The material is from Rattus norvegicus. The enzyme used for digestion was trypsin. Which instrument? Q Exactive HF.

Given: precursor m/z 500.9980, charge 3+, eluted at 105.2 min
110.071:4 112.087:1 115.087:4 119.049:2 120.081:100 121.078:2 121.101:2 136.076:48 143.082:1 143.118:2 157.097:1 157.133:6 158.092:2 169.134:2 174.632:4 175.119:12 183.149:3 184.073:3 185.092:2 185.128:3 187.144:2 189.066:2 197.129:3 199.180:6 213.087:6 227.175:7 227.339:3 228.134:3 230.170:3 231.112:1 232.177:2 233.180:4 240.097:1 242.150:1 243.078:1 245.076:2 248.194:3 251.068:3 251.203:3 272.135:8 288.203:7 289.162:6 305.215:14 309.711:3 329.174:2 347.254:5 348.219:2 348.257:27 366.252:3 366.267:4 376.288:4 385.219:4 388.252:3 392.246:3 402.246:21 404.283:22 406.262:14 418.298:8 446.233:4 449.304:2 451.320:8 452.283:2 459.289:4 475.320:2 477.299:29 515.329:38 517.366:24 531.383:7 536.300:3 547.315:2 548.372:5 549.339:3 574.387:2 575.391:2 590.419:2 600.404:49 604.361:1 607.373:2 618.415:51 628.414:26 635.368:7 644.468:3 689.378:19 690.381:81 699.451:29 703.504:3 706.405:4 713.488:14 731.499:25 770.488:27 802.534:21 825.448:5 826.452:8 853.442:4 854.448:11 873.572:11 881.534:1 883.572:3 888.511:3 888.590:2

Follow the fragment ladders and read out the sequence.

Neutral precursor mass: 1499.972 Da, from m/z 500.9980 at charge 3+.

y ions in order from the C-terminus, measured from water plus a proton (19.018):
y1 175.119: +156.101 = R
y2 289.162: +114.043 = N
y3 402.246: +113.084 = L/I
y4 515.329: +113.083 = L/I
y5 628.414: +113.085 = L/I
y6 699.451: +71.037 = A
y7 770.488: +71.037 = A
y8 883.572: +113.084 = L/I
From the last y ion up to MH+: 617.41 = a stretch of undetermined residues

The b-ion series, read from the N-terminus, with a start of 1.007 (one proton):
b1 404.283: +403.276 = V with the terminal +304.21
b2 517.366: +113.083 = L/I
b3 618.415: +101.049 = T
b4 731.499: +113.084 = L/I
b5 802.534: +71.035 = A
b6 873.572: +71.038 = A

With a calculated mass of 1499.972 Da, [+304.2071]-VLTLAALLLNR is the matched peptide. Telling L from I takes more than these masses.

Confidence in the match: 0.99
Matched peaks:
b3 618.415
b3-H2O 600.404
y4 515.329
y6 699.451
y7 770.488
y5 628.414
b4 731.499
b2 517.366
b1 404.283
y3 402.246
b5 802.534
whole tag 305.215
b4-H2O 713.488
y1 175.119
b6 873.572
y2-NH3 272.135
internal LL 227.175
internal LA-CO 157.133
internal LL-CO 199.180
y2 289.162
internal AA-CO 115.087
a1 376.288
y3-NH3 385.219
y8 883.572
internal LA 185.128
a4 703.504
internal LN 228.134
y1-NH3 158.092
a3 590.419
immonium R-NH3 112.087
internal AA 143.082